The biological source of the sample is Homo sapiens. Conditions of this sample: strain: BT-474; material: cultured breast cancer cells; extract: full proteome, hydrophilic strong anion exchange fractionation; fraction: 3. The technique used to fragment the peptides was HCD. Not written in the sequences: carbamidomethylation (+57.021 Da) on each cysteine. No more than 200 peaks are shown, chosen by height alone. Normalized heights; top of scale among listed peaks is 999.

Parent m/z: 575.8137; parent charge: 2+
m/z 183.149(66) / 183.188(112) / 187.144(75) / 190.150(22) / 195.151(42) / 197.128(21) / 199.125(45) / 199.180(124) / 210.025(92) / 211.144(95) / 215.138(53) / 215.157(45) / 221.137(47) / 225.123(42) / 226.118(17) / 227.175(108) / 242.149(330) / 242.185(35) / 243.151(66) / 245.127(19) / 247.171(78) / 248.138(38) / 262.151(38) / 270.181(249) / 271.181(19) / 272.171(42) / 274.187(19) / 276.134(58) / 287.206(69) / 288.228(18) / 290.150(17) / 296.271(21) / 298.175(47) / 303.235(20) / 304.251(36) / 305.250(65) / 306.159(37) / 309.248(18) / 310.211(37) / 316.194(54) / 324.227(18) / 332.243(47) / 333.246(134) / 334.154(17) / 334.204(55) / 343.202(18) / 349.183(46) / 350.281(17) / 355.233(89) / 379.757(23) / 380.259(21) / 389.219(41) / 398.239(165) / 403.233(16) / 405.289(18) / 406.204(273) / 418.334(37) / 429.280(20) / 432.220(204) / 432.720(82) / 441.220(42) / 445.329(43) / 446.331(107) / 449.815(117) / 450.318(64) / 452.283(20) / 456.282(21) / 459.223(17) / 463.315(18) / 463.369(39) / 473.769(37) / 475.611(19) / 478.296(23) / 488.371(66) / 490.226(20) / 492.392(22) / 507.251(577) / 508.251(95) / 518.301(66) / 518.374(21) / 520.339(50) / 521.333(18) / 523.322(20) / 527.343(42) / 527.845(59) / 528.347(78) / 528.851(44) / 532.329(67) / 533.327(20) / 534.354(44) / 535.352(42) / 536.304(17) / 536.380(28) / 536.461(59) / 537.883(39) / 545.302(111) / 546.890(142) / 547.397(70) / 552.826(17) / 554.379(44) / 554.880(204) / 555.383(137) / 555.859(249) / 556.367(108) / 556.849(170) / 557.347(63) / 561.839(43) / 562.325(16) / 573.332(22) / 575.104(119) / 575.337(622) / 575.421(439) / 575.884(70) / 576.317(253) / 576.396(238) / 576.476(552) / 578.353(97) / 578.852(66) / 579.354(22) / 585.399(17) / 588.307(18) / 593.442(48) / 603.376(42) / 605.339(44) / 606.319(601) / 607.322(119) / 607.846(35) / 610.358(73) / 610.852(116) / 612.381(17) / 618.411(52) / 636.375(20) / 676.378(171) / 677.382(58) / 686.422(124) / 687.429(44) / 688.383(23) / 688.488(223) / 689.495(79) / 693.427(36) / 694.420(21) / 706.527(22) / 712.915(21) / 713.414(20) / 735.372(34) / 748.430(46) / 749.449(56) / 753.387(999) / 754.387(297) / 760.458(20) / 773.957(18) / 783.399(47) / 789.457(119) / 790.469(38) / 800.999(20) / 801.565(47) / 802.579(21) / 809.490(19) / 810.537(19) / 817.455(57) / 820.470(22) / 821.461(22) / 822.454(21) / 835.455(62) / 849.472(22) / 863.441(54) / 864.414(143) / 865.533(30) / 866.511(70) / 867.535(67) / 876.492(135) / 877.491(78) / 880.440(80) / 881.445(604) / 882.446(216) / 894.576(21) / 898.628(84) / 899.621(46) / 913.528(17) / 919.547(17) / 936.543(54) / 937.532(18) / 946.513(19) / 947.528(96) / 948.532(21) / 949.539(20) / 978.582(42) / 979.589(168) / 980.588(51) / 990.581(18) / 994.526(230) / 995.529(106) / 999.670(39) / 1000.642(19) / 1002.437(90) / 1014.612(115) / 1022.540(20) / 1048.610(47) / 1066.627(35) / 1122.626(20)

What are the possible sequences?
(carb)-LLQFVTGSSR (prob. 99%)

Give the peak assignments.
y2 262.151 | y3 349.183 | y4 406.204 | y5 507.251 | y6 606.319 | y7 753.387 | y8 881.445 | y9 994.526 | b2 270.181 | b3 398.239 | b4 545.302 | y2-NH3 245.127 | y5-NH3 490.226 | y6-H2O 588.307 | y7-H2O 735.372 | y8-H2O 863.441 | y8-NH3 864.414 | y8-H2O 2+ 432.220 | a2 242.185 | int(LQF) 389.219 | y8-H2O 2+ isotope 432.720 | y5 isotope 508.251 | y6 isotope 607.322 | y7 isotope 754.387 | y8 isotope 882.446 | y9 isotope 995.529